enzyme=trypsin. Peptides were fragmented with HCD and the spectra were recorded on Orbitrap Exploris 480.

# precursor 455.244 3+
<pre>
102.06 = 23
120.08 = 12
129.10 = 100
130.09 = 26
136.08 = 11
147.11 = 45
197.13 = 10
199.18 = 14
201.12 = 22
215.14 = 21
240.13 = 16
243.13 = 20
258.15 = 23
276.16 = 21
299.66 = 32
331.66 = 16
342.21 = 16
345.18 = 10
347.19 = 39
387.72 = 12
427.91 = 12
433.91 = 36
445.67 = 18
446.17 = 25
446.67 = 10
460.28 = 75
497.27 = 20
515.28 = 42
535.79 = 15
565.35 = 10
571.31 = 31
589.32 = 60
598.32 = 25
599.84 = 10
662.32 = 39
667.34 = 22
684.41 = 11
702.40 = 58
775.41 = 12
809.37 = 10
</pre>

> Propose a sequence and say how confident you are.
TKDIGM(+15.99)LELAEK
Posterior probability: 99%
Next best: -

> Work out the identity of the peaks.
y1-H2O = 129.10 | y4 = 460.28 | y5 = 589.32 | y6 = 702.40 | y1 = 147.11 | b5 = 515.28 | y3 = 347.19 | b6 = 662.32 | parent-CH4SO³⁺ = 433.91 | y5-H2O = 571.31 | y1-NH3 = 130.09 | b6-CH4SO = 598.32 | imm E = 102.06 | b5²⁺ = 258.15 | int(LE-CO) = 215.14 | y2 = 276.16 | b5-H2O = 497.27 | int(LE) = 243.13 | b6²⁺ = 331.66 | b7 = 775.41 | b3 = 345.18

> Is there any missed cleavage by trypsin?
Yes: after K2 (1 in all).